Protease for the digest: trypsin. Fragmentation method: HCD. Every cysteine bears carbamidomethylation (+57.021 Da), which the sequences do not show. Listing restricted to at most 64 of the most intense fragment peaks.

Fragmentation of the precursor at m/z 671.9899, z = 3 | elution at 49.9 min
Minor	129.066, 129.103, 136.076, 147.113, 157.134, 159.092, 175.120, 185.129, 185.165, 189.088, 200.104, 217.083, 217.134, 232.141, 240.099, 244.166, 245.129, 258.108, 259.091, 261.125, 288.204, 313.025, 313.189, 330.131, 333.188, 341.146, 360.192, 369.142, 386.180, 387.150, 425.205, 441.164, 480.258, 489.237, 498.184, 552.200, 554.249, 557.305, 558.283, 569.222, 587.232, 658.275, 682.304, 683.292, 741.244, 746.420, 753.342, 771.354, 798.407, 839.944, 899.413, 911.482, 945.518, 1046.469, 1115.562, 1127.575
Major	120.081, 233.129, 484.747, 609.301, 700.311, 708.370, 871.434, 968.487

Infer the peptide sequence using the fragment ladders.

For precursor m/z 671.9899 and charge 3+: neutral mass 2012.948 Da.

Take water plus a proton (19.018) as the start and read the y series from the C-terminus:
y1 175.120: +156.102 = R
y2 232.141: +57.021 = G
y3 333.188: +101.047 = T
y4 480.258: +147.070 = F
y5 609.301: +129.043 = E
y6 708.370: +99.069 = V
y7 871.434: +163.064 = Y
y8 968.487: +97.053 = P
y9 1115.562: +147.075 = F
Last y ion to whole peptide (MH+): 898.39 = an unread stretch

b ions read from the N-terminal end; the starting point is a proton (1.007):
b2 258.108: +257.101 = tentatively A + W, or C(+57.02) + P, or E + Q, order unknown
b3 387.150: +129.042 = E
b5 587.232: +200.082 = tentatively A + E, order unknown
b6 700.311: +113.079 = L/I
b7 771.354: +71.043 = A
b8 899.413: +128.059 = Q

Partial sequence: <257.101>E<200.082>LAQFPYVEFTGR. I and L are not distinguished.

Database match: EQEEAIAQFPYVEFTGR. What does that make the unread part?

257.101 = EQ (calculated 257.101)
200.082 = EA (calculated 200.080)
Peptide mass: 2012.948 Da (calculated).

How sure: near certain
Peak assignments: 120.081 [Imm-F], 136.076 [Imm-Y], 157.134 [internal AI-CO], 175.120 [y1], 185.129 [internal AI], 200.104 [internal AQ], 217.134 [internal FP-CO], 232.141 [y2], 233.129 [internal PY-CO], 240.099 [b2-H2O], 245.129 [internal FP], 258.108 [b2], 259.091 [internal EE], 261.125 [internal PY], 313.189 [internal IAQ], 330.131 [internal EEA], 333.188 [y3], 360.192 [internal PYV], 369.142 [b3-H2O], 387.150 [b3], 480.258 [y4], 484.747 [y8(2+)], 489.237 [internal PYVE], 498.184 [b4-H2O], 558.283 [y9(2+)], 569.222 [b5-H2O], 587.232 [b5], 609.301 [y5], 682.304 [b6-H2O], 683.292 [b6-NH3], 700.311 [b6], 708.370 [y6], 753.342 [b7-H2O], 771.354 [b7], 871.434 [y7], 899.413 [b8], 968.487 [y8], 1115.562 [y9]